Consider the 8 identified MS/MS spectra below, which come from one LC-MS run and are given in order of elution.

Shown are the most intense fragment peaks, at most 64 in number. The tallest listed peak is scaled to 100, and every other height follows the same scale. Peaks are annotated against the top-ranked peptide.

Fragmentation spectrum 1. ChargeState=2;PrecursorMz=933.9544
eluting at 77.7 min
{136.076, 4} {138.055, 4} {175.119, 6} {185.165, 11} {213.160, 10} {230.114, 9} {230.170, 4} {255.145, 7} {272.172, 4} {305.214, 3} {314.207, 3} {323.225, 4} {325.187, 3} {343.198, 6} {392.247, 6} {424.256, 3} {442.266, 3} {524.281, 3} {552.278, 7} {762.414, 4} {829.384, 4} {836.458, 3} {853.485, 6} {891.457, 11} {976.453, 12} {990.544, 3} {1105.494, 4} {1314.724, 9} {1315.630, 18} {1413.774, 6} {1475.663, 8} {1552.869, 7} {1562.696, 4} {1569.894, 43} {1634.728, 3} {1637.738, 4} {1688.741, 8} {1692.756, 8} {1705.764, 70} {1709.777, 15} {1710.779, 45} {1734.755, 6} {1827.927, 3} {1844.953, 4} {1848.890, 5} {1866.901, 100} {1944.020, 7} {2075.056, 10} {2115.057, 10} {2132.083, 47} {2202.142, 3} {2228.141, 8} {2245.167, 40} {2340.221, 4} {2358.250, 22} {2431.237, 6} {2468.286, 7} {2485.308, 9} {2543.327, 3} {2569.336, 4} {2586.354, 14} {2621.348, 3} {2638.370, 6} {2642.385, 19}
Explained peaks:
immonium Y	136.076
y1+	175.119
y2-NH3+	255.145
y2+	272.172
cleaved tag	305.214
b1+	392.247
a2+	524.281
b2+	552.278
b4+	762.414
y7+	829.384
b5+	891.457
y8+	976.453
y9+	1105.494
y11+	1315.630
y12+	1475.663
precursor+	1866.901
Peptide: (tmtpro)-SC(cam)PLEFSSYGYPR
Confidence: 90%
Modified residues: a TMTpro tag on the N-terminus and carbamidomethylation on C2
Molecular formula: C78[13C]7H124N18[15N]2O25S

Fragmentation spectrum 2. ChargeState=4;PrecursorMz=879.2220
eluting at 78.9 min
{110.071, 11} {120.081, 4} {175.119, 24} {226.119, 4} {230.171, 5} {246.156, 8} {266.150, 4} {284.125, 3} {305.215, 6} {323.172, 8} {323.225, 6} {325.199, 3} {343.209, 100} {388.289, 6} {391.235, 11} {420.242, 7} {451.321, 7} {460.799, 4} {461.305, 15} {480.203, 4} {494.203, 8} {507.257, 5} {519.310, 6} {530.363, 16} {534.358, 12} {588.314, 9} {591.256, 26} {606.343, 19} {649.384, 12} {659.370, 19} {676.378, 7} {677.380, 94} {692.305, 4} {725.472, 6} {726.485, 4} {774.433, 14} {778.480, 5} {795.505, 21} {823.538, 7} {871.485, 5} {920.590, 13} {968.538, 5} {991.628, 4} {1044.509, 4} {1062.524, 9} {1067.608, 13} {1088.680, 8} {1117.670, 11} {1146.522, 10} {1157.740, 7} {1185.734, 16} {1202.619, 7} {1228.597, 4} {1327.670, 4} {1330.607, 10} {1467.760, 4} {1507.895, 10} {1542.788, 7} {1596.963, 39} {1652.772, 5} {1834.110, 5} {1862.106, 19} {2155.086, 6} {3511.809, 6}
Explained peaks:
y1+	175.119
PQ internal	226.119
y2+	246.156
APP internal	266.150
cleaved tag	305.215
PPQ internal	323.172
y3-H2O+	325.199
y3+	343.209
PPPV internal	391.235
b1+	420.242
y4+	494.203
PPQPS internal	507.257
b2+	519.310
PK(tmtpro) internal	530.363
PPAPPQ internal	588.314
y5+	591.256
b3+	606.343
a4+	649.384
b4-H2O+	659.370
b4+	677.380
y6+	692.305
PVPK(tmtpro) internal	726.485
b5+	774.433
PK(tmtpro)PPA internal	795.505
PPVPK(tmtpro) internal	823.538
b6+	871.485
PPPVPK(tmtpro) internal	920.590
b7+	968.538
b8+	1067.608
y10+	1146.522
y12+	1330.607
b10+	1596.963
y15+	1652.772
a13+	1834.110
b13+	1862.106
Peptide: (tmtpro)-DVSAPPPVPK(tmtpro)PPAPPQPSPQTQTPC(triox)PAR
Confidence: 90%
Modified residues: a TMTpro tag on the N-terminus, a TMTpro tag on K10 and trioxidation on C25
Molecular formula: C143[13C]14H251N37[15N]4O47S

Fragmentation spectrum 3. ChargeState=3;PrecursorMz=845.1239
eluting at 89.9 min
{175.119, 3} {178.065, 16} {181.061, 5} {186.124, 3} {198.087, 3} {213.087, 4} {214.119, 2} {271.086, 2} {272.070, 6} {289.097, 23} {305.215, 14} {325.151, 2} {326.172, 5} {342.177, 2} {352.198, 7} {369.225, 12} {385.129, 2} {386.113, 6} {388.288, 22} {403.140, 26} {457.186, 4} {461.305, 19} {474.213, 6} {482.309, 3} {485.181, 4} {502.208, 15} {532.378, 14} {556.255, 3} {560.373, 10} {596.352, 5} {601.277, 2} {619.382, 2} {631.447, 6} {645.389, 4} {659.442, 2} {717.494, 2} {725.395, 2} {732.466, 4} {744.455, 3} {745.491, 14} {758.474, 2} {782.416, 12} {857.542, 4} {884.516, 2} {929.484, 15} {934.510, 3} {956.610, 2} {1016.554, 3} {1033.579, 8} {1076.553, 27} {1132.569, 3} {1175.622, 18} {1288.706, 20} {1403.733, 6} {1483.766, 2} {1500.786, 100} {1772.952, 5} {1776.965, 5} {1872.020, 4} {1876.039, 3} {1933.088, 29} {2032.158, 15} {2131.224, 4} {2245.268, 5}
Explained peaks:
y1+	175.119
NV-CO internal	186.124
PD internal	213.087
NV internal	214.119
b2-H2O+	271.086
b2-NH3+	272.070
b2+	289.097
cleaved tag	305.215
PDI internal	326.172
QNV internal	342.177
y3-NH3+	352.198
y3+	369.225
b3-H2O+	385.129
b3-NH3+	386.113
b3+	403.140
a4+	474.213
y4+	482.309
b4-NH3+	485.181
b4+	502.208
VK(tmtpro) internal	532.378
y5+	596.352
b5+	601.277
VVK(tmtpro) internal	631.447
K(tmtpro)PD internal	645.389
y6+	725.395
VK(tmtpro)PD internal	744.455
NVVK(tmtpro) internal	745.491
K(tmtpro)PDI internal	758.474
y7+	782.416
y8+	929.484
b6-NH3+	1016.554
b6+	1033.579
y9+	1076.553
y10+	1175.622
y11+	1288.706
y12+	1403.733
y13-NH3+	1483.766
y13+	1500.786
y14+	1933.088
y15+	2032.158
y16+	2131.224
y17+	2245.268
Peptide: C(cam)QNVVK(tmtpro)PDIVFFGENLPPR
Confidence: 99%
Modified residues: carbamidomethylation on C1 and a TMTpro tag on K6
Molecular formula: C109[13C]7H182N28[15N]2O31S

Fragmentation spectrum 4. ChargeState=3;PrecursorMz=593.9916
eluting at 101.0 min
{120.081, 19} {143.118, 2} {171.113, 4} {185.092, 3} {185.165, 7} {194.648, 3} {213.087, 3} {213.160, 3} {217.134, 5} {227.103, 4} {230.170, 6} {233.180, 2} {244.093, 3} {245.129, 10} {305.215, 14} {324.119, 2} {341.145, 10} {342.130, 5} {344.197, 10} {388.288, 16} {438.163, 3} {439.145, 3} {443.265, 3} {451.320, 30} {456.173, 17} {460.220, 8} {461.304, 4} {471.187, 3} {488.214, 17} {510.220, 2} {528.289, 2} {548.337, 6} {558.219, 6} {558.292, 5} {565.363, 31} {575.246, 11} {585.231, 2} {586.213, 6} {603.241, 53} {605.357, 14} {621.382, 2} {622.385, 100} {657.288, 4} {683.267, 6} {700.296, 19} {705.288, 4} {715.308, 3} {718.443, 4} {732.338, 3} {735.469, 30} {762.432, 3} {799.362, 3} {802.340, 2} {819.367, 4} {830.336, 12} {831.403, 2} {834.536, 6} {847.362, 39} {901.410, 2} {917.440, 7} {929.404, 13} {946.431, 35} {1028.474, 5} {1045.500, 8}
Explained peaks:
immonium F	120.081
LG-CO internal	143.118
LG internal	171.113
a2+	185.092
VL-CO internal	185.165
b2+	213.087
VL internal	213.160
FP-CO internal	217.134
PE internal	227.103
EN internal	244.093
FP internal	245.129
cleaved tag	305.215
b3-H2O+	324.119
PEN internal	341.145
b3+	342.130
PFV internal	344.197
b4-H2O+	438.163
b4-NH3+	439.145
PFVV internal	443.265
y1+	451.320
b4+	456.173
PENF internal	488.214
y2-NH3+	548.337
y2+	565.363
a5+	575.246
b5-H2O+	585.231
b5-NH3+	586.213
b5+	603.241
y3-NH3+	605.357
y3+	622.385
b6-NH3+	683.267
b6+	700.296
y4-NH3+	718.443
PENFPF internal	732.338
y4+	735.469
a7+	819.367
b7-NH3+	830.336
y5+	834.536
b7+	847.362
b8-NH3+	929.404
b8+	946.431
b9-NH3+	1028.474
b9+	1045.500
Peptide: DPENFPFVVLGNK(tmtpro)
Confidence: 99%
Modified residues: a TMTpro tag on K13
Molecular formula: C77[13C]7H127N17[15N]2O23

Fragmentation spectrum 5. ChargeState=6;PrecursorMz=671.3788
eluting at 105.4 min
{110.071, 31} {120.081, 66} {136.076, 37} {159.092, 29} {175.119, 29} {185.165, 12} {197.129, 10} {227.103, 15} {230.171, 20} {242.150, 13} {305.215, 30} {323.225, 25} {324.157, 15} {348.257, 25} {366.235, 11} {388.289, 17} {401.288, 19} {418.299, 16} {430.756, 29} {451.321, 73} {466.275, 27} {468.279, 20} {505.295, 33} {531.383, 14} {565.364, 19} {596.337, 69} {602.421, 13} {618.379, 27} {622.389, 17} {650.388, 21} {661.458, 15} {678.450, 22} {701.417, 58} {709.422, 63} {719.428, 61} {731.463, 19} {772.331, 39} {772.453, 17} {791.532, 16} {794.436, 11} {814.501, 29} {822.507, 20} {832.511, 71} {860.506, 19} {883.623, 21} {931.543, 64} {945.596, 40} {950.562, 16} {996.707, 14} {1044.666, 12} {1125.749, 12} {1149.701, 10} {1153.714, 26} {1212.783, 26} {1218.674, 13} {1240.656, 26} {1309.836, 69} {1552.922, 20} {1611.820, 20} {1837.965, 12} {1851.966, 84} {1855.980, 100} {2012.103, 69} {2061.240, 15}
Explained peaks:
immonium F	120.081
immonium W	159.092
cleaved tag	305.215
EPP internal	324.157
a1+	348.257
y1+	451.321
b2+	505.295
b3+	618.379
b4-H2O+	701.417
b4+	719.428
PPEFWD internal	772.331
b5-H2O+	814.501
b5+	832.511
y2+	883.623
y12-H2O++	931.543
b6+	945.596
y3+	996.707
b7+	1044.666
y4+	1125.749
y5+	1212.783
y6+	1309.836
y9+	1552.922
Peptide: (tmtpro)-AEITLLVQGQEPPEFWDVLGGEPSEIK(tmtpro)K(tmtpro) picked at isotope +1
Confidence: 90%
Modified residues: a TMTpro tag on the N-terminus, a TMTpro tag on K27 and a TMTpro tag on K28
Molecular formula: C166[13C]21H296N36[15N]6O54

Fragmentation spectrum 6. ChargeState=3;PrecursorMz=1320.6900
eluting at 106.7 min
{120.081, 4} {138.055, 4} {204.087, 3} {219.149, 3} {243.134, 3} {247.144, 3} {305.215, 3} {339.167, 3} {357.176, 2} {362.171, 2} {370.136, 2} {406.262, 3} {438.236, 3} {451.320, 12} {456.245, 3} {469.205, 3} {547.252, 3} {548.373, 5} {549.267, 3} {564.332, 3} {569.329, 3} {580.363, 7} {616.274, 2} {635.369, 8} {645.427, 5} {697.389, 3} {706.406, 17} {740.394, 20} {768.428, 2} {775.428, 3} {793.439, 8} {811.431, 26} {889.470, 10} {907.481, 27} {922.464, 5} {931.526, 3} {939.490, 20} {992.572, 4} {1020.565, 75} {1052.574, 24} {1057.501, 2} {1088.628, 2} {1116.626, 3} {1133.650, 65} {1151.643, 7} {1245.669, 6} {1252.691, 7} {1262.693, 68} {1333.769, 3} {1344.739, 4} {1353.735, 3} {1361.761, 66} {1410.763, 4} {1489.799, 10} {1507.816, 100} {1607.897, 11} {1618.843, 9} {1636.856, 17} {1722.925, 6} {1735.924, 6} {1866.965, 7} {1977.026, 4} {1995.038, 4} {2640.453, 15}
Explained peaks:
immonium F	120.081
VF-CO internal	219.149
IE internal	243.134
VF internal	247.144
cleaved tag	305.215
PGTT internal	357.176
FVD internal	362.171
b1+	406.262
y1+	451.320
PGTTV internal	456.245
b3+	564.332
PGTTVL internal	569.329
y2+	580.363
b4+	635.369
b5+	706.406
y3+	740.394
b6-H2O+	775.428
b6+	793.439
y4+	811.431
b7-H2O+	889.470
b7+	907.481
y5-NH3+	922.464
y5+	939.490
a8+	992.572
b8+	1020.565
y6+	1052.574
b9-NH3+	1116.626
b9+	1133.650
y7+	1151.643
b10-NH3+	1245.669
y8+	1252.691
b10+	1262.693
a11+	1333.769
b11-NH3+	1344.739
y9+	1353.735
b11+	1361.761
y10+	1410.763
y11-H2O+	1489.799
y11+	1507.816
b13+	1607.897
y12-H2O+	1618.843
y12+	1636.856
b14+	1722.925
y13+	1735.924
y14+	1866.965
b17-H2O+	1977.026
b17+	1995.038
Peptide: (tmtpro)-TGTAASNLIEVFVDGQSVMVEPGTTVLQAC(cam)EK(tmtpro)
Confidence: 99%
Modified residues: a TMTpro tag on the N-terminus, carbamidomethylation on C30 and a TMTpro tag on K32
Molecular formula: C159[13C]14H285N39[15N]4O57S2

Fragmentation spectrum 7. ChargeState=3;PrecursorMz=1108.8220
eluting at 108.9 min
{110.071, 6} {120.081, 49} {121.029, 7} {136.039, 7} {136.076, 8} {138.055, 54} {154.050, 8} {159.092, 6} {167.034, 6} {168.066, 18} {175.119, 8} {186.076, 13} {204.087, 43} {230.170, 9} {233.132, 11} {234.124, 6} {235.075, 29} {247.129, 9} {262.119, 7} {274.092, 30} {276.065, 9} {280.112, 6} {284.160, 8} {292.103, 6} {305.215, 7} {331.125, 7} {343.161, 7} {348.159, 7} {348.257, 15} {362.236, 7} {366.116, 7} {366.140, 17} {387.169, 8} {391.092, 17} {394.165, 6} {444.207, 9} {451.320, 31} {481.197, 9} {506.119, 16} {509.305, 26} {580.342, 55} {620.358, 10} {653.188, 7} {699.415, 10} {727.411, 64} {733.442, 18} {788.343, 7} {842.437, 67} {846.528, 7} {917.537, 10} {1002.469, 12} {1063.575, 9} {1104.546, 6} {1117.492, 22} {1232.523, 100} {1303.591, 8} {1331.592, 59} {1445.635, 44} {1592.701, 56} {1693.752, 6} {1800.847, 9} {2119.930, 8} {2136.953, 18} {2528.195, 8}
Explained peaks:
immonium F	120.081
NF-CO internal	234.124
SM(ox) internal	235.075
y2+	247.129
NF internal	262.119
DC(cam) internal	276.065
cleaved tag	305.215
TDN internal	331.125
DNL internal	343.161
SM(ox)I internal	348.159
b1+	362.236
MSM(ox) internal	366.116
DC(cam)D internal	391.092
y3+	394.165
TDNL internal	444.207
y4+	481.197
DC(cam)DD internal	506.119
b2+	509.305
b3+	580.342
a4+	699.415
b4+	727.411
b5+	842.437
b6+	1002.469
b7+	1117.492
b8+	1232.523
a9+	1303.591
b9+	1331.592
b10+	1445.635
b11+	1592.701
b12+	1693.752
b16-NH3+	2119.930
b16+	2136.953
Peptide: (tmtpro)-GFAFDC(cam)DDVNFTTDNLC(cam)FVGLMSM(ox)ID
Confidence: 98%
Modified residues: a TMTpro tag on the N-terminus, carbamidomethylation on C6, carbamidomethylation on C17 and oxidation on M24
Molecular formula: C138[13C]7H215N31[15N]2O48S4

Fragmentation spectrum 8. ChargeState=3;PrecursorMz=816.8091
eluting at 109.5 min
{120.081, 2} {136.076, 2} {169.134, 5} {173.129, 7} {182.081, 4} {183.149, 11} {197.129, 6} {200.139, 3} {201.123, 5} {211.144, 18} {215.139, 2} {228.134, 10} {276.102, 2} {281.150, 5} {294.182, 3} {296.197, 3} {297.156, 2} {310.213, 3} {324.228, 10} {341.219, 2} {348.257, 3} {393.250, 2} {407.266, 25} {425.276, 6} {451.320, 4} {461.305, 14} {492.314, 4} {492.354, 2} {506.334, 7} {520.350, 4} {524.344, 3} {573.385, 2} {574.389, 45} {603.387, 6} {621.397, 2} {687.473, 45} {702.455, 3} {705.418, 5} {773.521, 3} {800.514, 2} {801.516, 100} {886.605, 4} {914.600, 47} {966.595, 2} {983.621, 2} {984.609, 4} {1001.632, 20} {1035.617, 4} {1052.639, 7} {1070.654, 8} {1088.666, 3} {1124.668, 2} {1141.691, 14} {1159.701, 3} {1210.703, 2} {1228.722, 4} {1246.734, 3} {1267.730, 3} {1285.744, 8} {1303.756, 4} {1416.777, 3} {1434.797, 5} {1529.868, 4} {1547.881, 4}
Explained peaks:
immonium Y	136.076
PV-CO internal	169.134
IS-CO internal	173.129
y1+	182.081
LP-CO internal	183.149
PV internal	197.129
LN-CO internal	200.139
IS internal	201.123
LP internal	211.144
LT internal	215.139
LN internal	228.134
SGM internal	276.102
y2+	281.150
PVP internal	294.182
LPV internal	310.213
PLL internal	324.228
ILN internal	341.219
LPVP internal	407.266
PLLT internal	425.276
b2+	461.305
PVPLL internal	520.350
PLLTV internal	524.344
b3+	574.389
PVPLLT internal	621.397
b4+	687.473
y6+	705.418
a5+	773.521
b5+	801.516
a6+	886.605
b6+	914.600
b7-H2O+	983.621
b7-NH3+	984.609
b7+	1001.632
b8-H2O+	1070.654
b8+	1088.666
b9-H2O+	1141.691
b9+	1159.701
b10-H2O+	1228.722
b10+	1246.734
b11-H2O+	1285.744
b11+	1303.756
b12-H2O+	1416.777
b12+	1434.797
b13-H2O+	1529.868
b13+	1547.881
Peptide: (tmtpro)-GVILNISSASGMLPVPLLTVY
Confidence: 99%
Modified residues: a TMTpro tag on the N-terminus
Molecular formula: C107[13C]7H191N23[15N]2O31S

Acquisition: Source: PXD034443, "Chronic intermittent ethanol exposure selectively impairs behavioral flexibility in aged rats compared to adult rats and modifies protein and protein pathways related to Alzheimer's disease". Organism(s): Rattus norvegicus. The sample: material: hippocampus; time: young adult (8 weeks old at start); tmt mix: ethanol gavage and water gavage rats; fraction: 3. Peptides were generated by digestion with trypsin. The data come from Q Exactive HF.